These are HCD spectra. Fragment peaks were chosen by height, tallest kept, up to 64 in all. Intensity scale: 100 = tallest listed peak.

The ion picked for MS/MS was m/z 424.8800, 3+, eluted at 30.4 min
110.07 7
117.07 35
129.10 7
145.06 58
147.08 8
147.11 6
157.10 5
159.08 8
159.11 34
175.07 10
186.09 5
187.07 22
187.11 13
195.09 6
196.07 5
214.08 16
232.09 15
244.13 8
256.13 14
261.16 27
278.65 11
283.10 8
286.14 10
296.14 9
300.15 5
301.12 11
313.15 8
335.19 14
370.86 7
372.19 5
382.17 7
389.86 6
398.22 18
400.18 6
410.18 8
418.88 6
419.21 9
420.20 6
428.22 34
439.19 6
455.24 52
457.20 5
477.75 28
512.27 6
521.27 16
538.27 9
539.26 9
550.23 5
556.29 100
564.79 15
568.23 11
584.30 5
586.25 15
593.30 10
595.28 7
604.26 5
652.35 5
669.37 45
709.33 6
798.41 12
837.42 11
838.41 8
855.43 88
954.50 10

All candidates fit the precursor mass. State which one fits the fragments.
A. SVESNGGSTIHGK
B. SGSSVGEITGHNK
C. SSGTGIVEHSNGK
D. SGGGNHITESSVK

Candidate B: SGSSVGEITGHNK. How many b and y ions match? 3 for A, 19 for B, 5 for C and 4 for D.

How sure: near certain
Ion assignments: y1 (147.11); y2 (261.16); y3 (398.22); y4 (455.24); y5 (556.29); y5^2+ (278.65); y6 (669.37); y6^2+ (335.19); y7 (798.41); y8 (855.43); y8^2+ (428.22); y9 (954.50); y9^2+ (477.75); y10^2+ (521.27); y11^2+ (564.79); y12^2+ (593.30); b2 (145.06); b3 (232.09); b7 (604.26); y1-H2O (129.10); y2-NH3 (244.13); y5-H2O (538.27); y5-NH3 (539.26); y6-NH3 (652.35); y8-H2O (837.42); y8-NH3 (838.41); y8-H2O^2+ (419.21); y10-H2O^2+ (512.27); y12-H2O^2+ (584.30); b3-H2O (214.08); b4-H2O (301.12); b6-H2O (457.20); b7-H2O (586.25); a2 (117.07); p-H2O^3+ (418.88); SS-CO internal (147.08); VG internal (157.10); TG internal (159.08); SV-CO internal (159.11); SS internal (175.07); GE internal (187.07); SV internal (187.11); GH internal (195.09); VGE internal (286.14); TGH internal (296.14); GEI internal (300.15); TGHN internal (410.18); imm. H (110.07)